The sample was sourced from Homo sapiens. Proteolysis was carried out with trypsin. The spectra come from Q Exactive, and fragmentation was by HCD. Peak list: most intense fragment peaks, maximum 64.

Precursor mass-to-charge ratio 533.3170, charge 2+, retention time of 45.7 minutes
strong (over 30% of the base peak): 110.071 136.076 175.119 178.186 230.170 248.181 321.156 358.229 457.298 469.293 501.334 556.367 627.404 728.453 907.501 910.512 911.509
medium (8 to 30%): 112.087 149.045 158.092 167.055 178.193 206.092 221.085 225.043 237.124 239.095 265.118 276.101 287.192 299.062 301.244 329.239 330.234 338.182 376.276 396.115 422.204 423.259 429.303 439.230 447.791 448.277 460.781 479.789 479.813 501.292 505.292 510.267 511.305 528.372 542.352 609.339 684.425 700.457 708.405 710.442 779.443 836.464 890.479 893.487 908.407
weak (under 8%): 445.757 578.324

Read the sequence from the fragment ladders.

With m/z 533.3170 and charge 2+, the precursor has a neutral mass of 1064.619 Da.

y-ion ladder, read starting at the C-terminus, from H2O plus a proton (19.018):
y1 175.119: +156.101 = R
y2 338.182: +163.063 = Y
y3 439.230: +101.048 = T
y4 510.267: +71.037 = A
y5 609.339: +99.072 = V
y6 708.405: +99.066 = V
y7 779.443: +71.038 = A
Taking the last y ion from MH+ leaves 286.18 = G with the terminal +229.16

The b ladder begins at 1.007 (a proton) and is read from the N-terminus:
b1 287.192: +286.185 = G with the terminal +229.16
b2 358.229: +71.037 = A
b3 457.298: +99.069 = V
b4 556.367: +99.069 = V
b5 627.404: +71.037 = A
b6 728.453: +101.049 = T
End of the b ladder to MH+ - H2O: 319.16 = a gap that fits R + Y (order open)

The sequence assigned to this spectrum is (tmt)-GAVVATYR, and its computed mass is 1064.618 Da.

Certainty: very high, 99%
Peak annotations: 112.087 immonium R-17, 136.076 immonium Y, 158.092 y(1)-17, 175.119 y(1), 230.170 cleaved tag, 237.124 int(TY-28), 265.118 int(TY), 287.192 b(1), 321.156 y(2)-17, 330.234 a(2), 338.182 y(2), 358.229 b(2), 422.204 y(3)-17, 429.303 a(3), 439.230 y(3), 457.298 b(3), 510.267 y(4), 528.372 a(4), 556.367 b(4), 609.339 y(5), 627.404 b(5), 700.457 a(6), 708.405 y(6), 710.442 b(6)-18, 728.453 b(6), 779.443 y(7)